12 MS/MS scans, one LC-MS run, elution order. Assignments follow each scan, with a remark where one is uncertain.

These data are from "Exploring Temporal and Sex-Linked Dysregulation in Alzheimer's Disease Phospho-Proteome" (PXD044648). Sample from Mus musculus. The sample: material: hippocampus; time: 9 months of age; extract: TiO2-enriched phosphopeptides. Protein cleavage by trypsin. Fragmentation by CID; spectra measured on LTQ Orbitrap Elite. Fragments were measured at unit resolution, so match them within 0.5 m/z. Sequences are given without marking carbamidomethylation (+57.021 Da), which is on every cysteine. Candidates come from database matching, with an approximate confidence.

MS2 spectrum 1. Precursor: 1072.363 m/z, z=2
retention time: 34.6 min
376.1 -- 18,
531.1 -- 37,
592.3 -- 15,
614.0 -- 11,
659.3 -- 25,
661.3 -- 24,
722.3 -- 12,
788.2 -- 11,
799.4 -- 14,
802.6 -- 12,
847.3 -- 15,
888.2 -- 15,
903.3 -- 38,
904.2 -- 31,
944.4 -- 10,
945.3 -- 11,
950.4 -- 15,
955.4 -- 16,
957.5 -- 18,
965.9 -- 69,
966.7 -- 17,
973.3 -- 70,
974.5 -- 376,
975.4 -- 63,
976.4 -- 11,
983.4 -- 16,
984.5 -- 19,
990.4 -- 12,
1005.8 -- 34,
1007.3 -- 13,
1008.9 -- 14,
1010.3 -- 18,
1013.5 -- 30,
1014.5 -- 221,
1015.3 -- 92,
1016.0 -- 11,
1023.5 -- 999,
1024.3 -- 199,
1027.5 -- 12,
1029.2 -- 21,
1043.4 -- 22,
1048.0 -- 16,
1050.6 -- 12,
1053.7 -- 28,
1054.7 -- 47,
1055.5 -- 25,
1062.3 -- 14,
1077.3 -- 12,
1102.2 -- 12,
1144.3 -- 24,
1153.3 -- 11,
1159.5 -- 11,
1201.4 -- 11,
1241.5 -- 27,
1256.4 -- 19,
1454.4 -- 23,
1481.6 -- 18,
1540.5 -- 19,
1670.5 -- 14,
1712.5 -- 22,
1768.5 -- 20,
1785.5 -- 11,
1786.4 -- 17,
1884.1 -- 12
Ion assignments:
376.1	y3
531.1	b4
592.3	y5
659.3	b5
847.3	y8-H3PO4
888.2	y7
903.3	b7
976.4	y9-H3PO4
1023.5	parent-H3PO4 2+
1241.5	y10
1256.4	b10
1454.4	b12-H3PO4
1670.5	b14-H3PO4
1712.5	y14
1768.5	b14
1785.5	b15-H3PO4
Rank 1: RCDVQEDS(+79.97)EGS(+79.97)ETDDNK
Estimated probability: 95%
Share of listed intensity explained: 42%
Bonds covered: 7 of 16
Organism: Mus musculus
Order not shown by the fragments: R1-D3, E6-D7, S8-G10, S11-E12, T13-D14, D15-K17

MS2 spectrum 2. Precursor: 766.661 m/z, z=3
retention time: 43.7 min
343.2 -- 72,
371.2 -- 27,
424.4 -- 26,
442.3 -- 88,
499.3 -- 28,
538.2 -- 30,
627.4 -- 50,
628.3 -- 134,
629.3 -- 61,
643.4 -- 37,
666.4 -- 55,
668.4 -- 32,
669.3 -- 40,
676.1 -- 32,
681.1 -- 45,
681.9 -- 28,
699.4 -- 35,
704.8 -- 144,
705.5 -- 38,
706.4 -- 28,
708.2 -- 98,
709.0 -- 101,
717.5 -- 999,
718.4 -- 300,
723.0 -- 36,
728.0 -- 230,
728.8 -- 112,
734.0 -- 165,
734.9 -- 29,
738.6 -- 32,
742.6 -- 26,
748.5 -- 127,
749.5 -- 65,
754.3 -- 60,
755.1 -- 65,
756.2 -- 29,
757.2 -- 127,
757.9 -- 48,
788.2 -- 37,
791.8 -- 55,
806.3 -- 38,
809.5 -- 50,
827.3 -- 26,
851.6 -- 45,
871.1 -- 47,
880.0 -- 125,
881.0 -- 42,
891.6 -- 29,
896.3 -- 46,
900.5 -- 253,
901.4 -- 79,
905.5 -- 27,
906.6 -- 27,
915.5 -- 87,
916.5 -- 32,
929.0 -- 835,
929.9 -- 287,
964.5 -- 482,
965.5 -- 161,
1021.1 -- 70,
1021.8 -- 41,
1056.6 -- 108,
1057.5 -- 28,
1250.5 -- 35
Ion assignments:
371.2	b4
442.3	b5
499.3	b6
668.4	y5
699.4	y6-H3PO4
704.8	y19 3+
880.0	y16-H3PO4 2+
900.5	y15 2+
915.5	y17-H3PO4 2+
929.0	y16 2+
964.5	y17 2+
1021.1	y18 2+
1056.6	y19 2+
Rank 1: VSALAGPSSDDENEEES(+79.97)KPEK
Estimated probability: 65%
Close rivals: VSALAGPS(+79.97)SDDENEEESKPEK (prob. 15%); VSALAGPSS(+79.97)DDENEEESKPEK (prob. 10%)
Organism: Mus musculus

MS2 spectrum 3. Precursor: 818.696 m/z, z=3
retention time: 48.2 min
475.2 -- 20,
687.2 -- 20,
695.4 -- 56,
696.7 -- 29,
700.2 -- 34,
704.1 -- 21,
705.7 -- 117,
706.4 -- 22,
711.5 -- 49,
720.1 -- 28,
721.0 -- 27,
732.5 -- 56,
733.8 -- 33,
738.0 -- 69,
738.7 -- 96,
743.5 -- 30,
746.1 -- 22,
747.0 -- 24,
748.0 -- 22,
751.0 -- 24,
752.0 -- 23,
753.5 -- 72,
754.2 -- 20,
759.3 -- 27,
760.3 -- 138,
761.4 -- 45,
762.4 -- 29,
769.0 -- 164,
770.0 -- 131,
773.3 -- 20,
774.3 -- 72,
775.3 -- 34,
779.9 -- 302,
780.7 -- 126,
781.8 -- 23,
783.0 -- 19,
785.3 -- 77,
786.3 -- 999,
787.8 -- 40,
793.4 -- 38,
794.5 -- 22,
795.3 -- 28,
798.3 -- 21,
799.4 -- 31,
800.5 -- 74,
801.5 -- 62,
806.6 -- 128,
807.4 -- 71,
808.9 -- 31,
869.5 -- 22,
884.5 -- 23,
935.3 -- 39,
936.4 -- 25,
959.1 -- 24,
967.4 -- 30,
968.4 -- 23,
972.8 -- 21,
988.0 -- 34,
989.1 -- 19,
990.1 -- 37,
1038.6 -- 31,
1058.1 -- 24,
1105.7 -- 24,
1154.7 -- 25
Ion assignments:
475.2	y4
695.4	b14-H3PO4 2+
705.7	y20-H3PO4 3+ or b7
738.7	y20 3+
760.3	y13 2+
769.0	y14-H3PO4 2+
786.3	parent-H3PO4 3+
869.5	y8-H3PO4
935.3	b9
936.4	b9 iso1
967.4	y8
968.4	y8 iso1
1105.7	b21-H3PO4 2+
Rank 1: LQHTGPADDGATRS(+79.97)PS(+79.97)IDSIQK
Estimated probability: 55%
Close rivals: LQHTGPADDGATRS(+79.97)PSIDS(+79.97)IQK (prob. 30%); LQHTGPADDGAT(+79.97)RSPS(+79.97)IDSIQK (prob. 5%)
Organism: Mus musculus

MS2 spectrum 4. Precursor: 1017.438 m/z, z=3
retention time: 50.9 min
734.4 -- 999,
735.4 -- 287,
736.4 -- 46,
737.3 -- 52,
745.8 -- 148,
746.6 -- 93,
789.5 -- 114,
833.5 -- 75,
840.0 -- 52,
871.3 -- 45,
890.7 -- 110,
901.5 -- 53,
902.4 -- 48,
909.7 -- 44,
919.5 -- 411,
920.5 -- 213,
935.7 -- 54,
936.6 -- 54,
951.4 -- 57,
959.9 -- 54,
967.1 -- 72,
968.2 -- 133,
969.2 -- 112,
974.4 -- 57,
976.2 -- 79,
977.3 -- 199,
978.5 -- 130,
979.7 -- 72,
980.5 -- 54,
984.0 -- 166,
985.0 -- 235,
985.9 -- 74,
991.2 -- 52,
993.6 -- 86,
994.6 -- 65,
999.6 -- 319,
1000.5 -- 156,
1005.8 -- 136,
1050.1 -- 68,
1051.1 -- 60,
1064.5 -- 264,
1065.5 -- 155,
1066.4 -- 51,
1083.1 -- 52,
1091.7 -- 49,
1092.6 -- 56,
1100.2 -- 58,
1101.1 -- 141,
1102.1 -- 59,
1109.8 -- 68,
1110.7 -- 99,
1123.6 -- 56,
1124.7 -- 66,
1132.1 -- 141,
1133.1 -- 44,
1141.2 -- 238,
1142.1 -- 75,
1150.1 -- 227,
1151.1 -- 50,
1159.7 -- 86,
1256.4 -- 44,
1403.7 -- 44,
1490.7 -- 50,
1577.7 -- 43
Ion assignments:
734.4	y8
735.4	y8 iso1
745.8	y16 2+
789.5	y17 2+
833.5	y9
840.0	y18 2+
890.7	y19 2+
977.3	y11
978.5	y11 iso1
1064.5	y12
1065.5	y12 iso1
1150.1	b22-H2O 2+
1403.7	y28 2+
1490.7	y16
1577.7	y17
Rank 1: EDKS(+79.97)PSEESTTTTSPESISGSVPSSGSSGR
Estimated probability: 50%
Close rivals: EDKSPSEES(+79.97)TTTTSPESISGSVPSSGSSGR (prob. 20%); EDKSPS(+79.97)EESTTTTSPESISGSVPSSGSSGR (prob. 15%)

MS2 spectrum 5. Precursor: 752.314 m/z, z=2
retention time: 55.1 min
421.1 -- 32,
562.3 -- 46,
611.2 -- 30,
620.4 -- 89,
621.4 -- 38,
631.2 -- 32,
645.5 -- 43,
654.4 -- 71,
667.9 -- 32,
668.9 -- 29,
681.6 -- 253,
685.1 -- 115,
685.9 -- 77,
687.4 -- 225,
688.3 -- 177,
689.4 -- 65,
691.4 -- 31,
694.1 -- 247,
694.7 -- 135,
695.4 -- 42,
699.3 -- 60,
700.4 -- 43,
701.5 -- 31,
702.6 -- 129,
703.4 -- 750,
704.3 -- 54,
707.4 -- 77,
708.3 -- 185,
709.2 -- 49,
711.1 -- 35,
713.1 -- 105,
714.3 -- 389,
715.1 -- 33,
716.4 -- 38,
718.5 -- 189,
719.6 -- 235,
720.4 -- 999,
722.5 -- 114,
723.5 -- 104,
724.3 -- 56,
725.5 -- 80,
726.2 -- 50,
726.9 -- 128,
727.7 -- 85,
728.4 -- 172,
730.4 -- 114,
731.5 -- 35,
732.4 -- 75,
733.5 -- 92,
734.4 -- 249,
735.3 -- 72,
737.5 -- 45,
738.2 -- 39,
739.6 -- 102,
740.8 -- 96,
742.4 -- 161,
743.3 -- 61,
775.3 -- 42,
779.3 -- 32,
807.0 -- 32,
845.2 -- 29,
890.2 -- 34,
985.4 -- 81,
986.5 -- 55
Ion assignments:
421.1	b4-H3PO4
685.1	b6-H2O
703.4	parent-H3PO4 2+
775.3	b8-H3PO4
985.4	y9
986.5	y9 iso1
Rank 1: S(+79.97)PSS(+79.97)PSLGSLQQR
Estimated probability: 65%
Close rivals: S(+79.97)PS(+79.97)SPSLGSLQQR (prob. 15%); SPS(+79.97)S(+79.97)PSLGSLQQR (prob. 5%)
Organism: Mus musculus

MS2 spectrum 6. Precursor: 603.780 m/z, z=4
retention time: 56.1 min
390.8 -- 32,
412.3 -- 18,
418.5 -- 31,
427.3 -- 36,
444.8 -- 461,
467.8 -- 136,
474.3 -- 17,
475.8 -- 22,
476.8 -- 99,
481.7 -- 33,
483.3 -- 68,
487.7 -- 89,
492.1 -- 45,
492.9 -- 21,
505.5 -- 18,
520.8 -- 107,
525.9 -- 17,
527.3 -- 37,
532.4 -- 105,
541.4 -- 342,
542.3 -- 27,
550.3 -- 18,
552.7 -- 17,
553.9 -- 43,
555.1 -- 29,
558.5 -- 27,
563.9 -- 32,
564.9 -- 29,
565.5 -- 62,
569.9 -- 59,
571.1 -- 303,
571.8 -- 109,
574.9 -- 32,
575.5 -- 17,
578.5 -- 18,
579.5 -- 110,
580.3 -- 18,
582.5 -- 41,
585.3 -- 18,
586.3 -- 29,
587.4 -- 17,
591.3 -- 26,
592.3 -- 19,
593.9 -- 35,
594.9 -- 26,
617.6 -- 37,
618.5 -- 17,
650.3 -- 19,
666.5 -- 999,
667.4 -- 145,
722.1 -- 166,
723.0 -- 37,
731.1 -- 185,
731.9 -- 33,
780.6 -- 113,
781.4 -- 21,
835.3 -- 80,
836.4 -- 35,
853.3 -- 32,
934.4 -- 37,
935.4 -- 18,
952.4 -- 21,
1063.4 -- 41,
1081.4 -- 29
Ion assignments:
444.8	y12 3+
467.8	b8-H2O 2+
476.8	b8 2+
487.7	y13 3+
520.8	y14 3+
527.3	y5
532.4	b9-H2O 2+
541.4	b9 2+
571.1	b5-H3PO4
579.5	parent-H3PO4 4+
582.5	y10 2+
666.5	y12 2+
722.1	y13-H2O 2+ or b6-H2O
731.1	y13 2+
780.6	y7 or y14 2+
835.3	b7-H2O
836.4	b7-H2O iso1
853.3	b7
952.4	b8
1063.4	b9-H2O
1081.4	b9
Rank 1: ESS(+79.97)REALVEPASES(+79.97)PRPALAR
Estimated probability: 45%
Close rivals: ES(+79.97)SREALVEPASES(+79.97)PRPALAR (prob. 45%)
Organism: Mus musculus

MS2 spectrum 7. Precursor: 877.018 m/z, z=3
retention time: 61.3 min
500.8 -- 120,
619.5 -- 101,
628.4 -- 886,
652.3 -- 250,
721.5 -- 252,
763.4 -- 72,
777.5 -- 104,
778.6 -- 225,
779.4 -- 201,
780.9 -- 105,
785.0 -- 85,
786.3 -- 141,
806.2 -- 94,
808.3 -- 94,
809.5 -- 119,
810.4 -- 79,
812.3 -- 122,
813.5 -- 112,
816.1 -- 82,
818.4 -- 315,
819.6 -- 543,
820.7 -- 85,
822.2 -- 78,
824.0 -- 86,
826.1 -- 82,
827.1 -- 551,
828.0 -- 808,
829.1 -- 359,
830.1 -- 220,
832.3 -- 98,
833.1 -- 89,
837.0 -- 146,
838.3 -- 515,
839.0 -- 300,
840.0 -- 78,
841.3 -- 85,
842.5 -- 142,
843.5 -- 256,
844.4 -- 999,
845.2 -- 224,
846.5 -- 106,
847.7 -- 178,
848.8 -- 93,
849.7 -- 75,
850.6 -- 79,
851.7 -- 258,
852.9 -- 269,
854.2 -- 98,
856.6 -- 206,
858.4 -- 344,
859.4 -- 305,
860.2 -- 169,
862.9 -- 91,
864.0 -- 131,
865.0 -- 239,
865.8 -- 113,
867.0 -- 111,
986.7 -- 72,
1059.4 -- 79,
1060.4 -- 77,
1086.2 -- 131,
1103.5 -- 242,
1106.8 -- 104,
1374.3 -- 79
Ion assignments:
500.8	y10 2+
628.4	y13 2+
721.5	y15 2+
786.3	y16 2+
819.6	y24 3+
826.1	b7-H2O
844.4	parent-H3PO4 3+
850.6	b16 2+
858.4	y8
986.7	y20 2+
1059.4	b9
1374.3	b12
Rank 1: (+42.01)-MDS(+79.97)DSGEQSEGEPGTAAGPHVFSSK
Estimated probability: 50%
Close rivals: (+42.01)-MDSDS(+79.97)GEQSEGEPGTAAGPHVFSSK (prob. 40%)
Organism: Mus musculus

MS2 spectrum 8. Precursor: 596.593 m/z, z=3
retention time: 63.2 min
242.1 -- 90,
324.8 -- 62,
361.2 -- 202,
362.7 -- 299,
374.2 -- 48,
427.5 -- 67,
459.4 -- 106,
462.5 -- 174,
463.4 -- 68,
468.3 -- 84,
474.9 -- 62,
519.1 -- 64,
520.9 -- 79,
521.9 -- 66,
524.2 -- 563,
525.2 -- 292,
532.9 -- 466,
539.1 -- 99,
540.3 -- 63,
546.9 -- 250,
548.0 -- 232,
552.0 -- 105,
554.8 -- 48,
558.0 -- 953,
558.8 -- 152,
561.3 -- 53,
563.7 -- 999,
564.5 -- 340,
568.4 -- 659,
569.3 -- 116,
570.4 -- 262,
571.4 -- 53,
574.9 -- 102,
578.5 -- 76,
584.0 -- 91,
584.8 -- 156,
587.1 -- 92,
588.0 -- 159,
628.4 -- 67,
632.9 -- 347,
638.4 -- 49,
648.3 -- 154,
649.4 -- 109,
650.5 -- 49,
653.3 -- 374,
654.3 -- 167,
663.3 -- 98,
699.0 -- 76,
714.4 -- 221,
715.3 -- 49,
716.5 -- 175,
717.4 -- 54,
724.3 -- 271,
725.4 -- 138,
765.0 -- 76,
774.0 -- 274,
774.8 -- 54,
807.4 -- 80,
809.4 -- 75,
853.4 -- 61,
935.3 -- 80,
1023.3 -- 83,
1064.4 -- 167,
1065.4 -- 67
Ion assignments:
242.1	b3
361.2	y2
362.7	y5 2+
459.4	b10-H2O 2+
468.3	b10 2+
524.2	y3
532.9	b11 2+
554.8	y9 2+
563.7	parent-H3PO4 3+
568.4	b12 2+
584.0	b13-H3PO4 2+
632.9	b13 2+
638.4	y10 2+
653.3	y4
654.3	y4 iso1
714.4	b14 2+
716.5	y12-H2O 2+
724.3	y5
774.0	y13 2+
807.4	b15 2+
809.4	y14 2+
853.4	y6
935.3	b10
1064.4	b11
1065.4	b11 iso1
Rank 1: VAAPSSS(+79.97)PSAEAEYWR
Estimated probability: 75%
Close rivals: VAAPSS(+79.97)SPSAEAEYWR (prob. 15%); VAAPS(+79.97)SSPSAEAEYWR (prob. 10%)
Organism: Mus musculus

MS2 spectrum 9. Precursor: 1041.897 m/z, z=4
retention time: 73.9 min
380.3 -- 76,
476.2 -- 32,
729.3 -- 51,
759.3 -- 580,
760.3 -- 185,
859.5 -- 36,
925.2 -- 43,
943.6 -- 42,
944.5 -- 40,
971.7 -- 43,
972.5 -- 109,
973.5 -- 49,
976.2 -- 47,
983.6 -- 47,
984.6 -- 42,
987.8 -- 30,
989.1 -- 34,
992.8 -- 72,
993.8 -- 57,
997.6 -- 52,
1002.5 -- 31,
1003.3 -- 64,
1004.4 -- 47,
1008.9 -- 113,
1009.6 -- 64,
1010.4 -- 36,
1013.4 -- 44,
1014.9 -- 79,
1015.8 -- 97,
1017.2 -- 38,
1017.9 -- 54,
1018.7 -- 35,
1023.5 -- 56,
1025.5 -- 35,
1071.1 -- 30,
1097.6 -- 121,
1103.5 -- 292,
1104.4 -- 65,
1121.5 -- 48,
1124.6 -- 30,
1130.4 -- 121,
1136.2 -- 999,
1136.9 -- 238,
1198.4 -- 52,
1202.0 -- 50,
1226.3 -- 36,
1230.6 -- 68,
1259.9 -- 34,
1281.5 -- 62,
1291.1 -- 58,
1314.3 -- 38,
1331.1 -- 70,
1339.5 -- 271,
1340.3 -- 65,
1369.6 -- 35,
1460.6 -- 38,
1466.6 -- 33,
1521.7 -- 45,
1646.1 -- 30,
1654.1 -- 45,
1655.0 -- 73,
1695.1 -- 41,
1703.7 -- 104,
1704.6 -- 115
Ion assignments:
380.3	y7 2+
476.2	y4
759.3	y7
760.3	y7 iso1
972.5	y9
973.5	y9 iso1
1013.4	b8-H2O
1103.5	y10
1104.4	y10 iso1
1339.5	b22 2+
1654.1	b28 2+
1703.7	b29 2+
Rank 1: EETEYEYSGS(+79.97)EEEDDS(+79.97)HGEEGEPSSIMNVPGESTLR
Estimated probability: 15%
Close rivals: EETEYEYS(+79.97)GS(+79.97)EEEDDSHGEEGEPSSIMNVPGESTLR (prob. 15%); EETEYEYS(+79.97)GSEEEDDS(+79.97)HGEEGEPSSIMNVPGESTLR (prob. 10%); EETEYEYSGSEEEDDSHGEEGEPS(+79.97)S(+79.97)IMNVPGESTLR (prob. 5%)

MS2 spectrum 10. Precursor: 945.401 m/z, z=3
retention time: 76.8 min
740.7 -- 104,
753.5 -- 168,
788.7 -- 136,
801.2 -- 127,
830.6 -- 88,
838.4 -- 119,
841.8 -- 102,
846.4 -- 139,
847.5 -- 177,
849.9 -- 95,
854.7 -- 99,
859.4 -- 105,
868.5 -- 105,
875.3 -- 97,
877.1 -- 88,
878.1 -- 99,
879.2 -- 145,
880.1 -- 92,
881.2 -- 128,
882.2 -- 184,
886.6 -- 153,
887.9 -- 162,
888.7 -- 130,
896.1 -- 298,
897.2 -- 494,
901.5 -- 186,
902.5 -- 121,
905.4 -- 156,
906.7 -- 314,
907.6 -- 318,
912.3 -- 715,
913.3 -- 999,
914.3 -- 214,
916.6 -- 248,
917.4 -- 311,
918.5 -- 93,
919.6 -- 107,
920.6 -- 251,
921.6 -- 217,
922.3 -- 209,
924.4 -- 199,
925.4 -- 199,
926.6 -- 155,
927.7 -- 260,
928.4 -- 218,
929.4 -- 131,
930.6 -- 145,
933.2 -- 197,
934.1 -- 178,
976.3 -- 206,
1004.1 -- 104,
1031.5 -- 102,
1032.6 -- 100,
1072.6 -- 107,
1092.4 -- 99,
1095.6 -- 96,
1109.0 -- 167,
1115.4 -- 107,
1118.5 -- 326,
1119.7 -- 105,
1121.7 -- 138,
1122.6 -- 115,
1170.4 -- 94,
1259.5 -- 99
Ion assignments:
753.5	y15 2+ or b15-H3PO4 2+
846.4	y17 2+
882.2	y18 2+
916.6	y9
1031.5	y10
1109.0	y22 2+
1118.5	y11
1119.7	y11 iso1
Rank 1: EEDMLS(+79.97)GTEADAGCGLSDPNLTLSSGK
Estimated probability: 75%
Close rivals: EEDMLSGT(+79.97)EADAGCGLSDPNLTLSSGK (prob. 10%)
Organism: Mus musculus

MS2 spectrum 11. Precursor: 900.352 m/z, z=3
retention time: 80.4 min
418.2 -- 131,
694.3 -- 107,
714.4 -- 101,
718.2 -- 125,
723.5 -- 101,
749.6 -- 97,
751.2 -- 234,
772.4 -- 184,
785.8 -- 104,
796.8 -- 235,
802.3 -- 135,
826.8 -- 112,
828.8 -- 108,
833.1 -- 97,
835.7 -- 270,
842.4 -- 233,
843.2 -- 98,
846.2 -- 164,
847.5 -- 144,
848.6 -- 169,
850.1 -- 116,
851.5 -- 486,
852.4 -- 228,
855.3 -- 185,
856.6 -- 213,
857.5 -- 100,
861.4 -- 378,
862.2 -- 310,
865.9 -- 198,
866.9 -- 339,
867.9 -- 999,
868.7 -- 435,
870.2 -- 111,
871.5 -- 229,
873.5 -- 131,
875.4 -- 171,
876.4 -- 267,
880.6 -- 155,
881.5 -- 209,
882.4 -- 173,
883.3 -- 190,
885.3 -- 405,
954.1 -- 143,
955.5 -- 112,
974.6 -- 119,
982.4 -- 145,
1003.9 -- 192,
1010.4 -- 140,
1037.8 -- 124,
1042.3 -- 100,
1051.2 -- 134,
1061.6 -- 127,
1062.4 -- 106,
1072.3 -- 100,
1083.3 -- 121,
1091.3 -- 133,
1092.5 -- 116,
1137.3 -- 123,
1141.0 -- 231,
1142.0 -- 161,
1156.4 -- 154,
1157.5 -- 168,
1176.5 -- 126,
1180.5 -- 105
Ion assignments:
418.2	y4
694.3	y6
723.5	b14-H3PO4 2+
751.2	y7
772.4	b14 2+
785.8	y14 2+
796.8	b15-H3PO4 2+
851.5	b8
852.4	b8 iso1
861.4	b16-H3PO4 2+
867.9	parent-H3PO4 3+
876.4	y15 2+
982.4	y17 2+
1156.4	y10
Rank 1: SS(+79.97)ASHVSDPT(+79.97)ADDIFEEGFESPSK
Estimated probability: 15%
Close rivals: SSAS(+79.97)HVSDPT(+79.97)ADDIFEEGFESPSK (prob. 10%); SS(+79.97)AS(+79.97)HVSDPTADDIFEEGFESPSK (prob. 10%); SS(+79.97)ASHVS(+79.97)DPTADDIFEEGFESPSK (prob. 10%)

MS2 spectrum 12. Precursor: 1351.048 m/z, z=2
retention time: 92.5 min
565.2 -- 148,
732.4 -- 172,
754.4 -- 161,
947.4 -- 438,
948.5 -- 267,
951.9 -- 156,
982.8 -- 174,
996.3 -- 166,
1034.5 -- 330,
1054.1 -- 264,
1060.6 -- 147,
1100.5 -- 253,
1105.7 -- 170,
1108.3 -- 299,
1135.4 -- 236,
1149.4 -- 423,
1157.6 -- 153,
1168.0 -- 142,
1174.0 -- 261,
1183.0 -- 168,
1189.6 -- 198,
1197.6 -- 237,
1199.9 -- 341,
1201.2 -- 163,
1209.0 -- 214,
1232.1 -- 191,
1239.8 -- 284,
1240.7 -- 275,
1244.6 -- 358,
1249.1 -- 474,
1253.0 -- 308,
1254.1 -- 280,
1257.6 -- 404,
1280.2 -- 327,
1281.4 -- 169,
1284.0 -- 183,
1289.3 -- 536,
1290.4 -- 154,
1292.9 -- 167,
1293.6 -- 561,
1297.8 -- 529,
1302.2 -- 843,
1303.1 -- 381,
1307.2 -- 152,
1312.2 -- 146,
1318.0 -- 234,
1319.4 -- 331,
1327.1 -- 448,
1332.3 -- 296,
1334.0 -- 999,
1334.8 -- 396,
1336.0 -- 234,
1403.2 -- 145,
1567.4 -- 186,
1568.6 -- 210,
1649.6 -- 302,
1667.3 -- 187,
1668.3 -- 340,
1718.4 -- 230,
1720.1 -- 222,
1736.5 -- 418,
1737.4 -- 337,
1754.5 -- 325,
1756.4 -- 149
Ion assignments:
732.4	b6
947.4	y9
948.5	y9 iso1
1034.5	y10
1135.4	y11
1157.6	b21-H3PO4 2+
1189.6	y12-NH3
1201.2	b22-H3PO4 2+
1244.6	y23-H3PO4 2+
1257.6	b23-H3PO4 2+
1293.6	y23 2+
1302.2	parent-H3PO4 2+
1649.6	b14-H2O
1667.3	b14
1736.5	b15-H2O
1737.4	b15-H2O iso1
1754.5	b15
Rank 1: DKEETEGNES(+79.97)S(+79.97)EATSPVNAIYSLA
Estimated probability: 50%
Close rivals: DKEET(+79.97)EGNES(+79.97)SEATSPVNAIYSLA (prob. 25%); DKEET(+79.97)EGNESS(+79.97)EATSPVNAIYSLA (prob. 10%)
Organism: Mus musculus